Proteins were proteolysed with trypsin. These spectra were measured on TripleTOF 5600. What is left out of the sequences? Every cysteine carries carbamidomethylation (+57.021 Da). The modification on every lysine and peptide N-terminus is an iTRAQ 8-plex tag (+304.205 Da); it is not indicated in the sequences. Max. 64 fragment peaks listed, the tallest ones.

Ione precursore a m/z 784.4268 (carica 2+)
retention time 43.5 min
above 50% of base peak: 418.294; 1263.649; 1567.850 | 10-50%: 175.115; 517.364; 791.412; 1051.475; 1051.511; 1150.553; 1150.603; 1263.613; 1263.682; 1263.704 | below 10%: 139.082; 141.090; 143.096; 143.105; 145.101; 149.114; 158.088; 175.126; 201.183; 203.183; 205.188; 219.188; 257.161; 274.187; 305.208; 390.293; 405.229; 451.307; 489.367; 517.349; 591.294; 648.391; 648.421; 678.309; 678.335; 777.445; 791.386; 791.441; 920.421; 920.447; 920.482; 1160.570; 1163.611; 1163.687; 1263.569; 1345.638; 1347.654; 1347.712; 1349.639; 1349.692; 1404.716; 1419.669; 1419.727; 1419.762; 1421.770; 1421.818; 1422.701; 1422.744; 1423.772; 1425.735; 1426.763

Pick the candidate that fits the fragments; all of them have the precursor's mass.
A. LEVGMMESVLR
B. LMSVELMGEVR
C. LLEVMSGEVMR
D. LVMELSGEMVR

Answer: D
Ion matches (b and y): 2 for A, 4 for B, 6 for C and 12 for D.

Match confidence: very strong
What each peak is: y2-17 (257.161), y2 (274.187), y3 (405.229), b1 (418.294), a2 (489.367), b2 (517.364), y5 (591.294), y6 (678.335), b4 (777.445), y7 (791.412), y8 (920.447), y9 (1051.475), y10 (1150.553), b8 (1163.611), precursor (1567.850)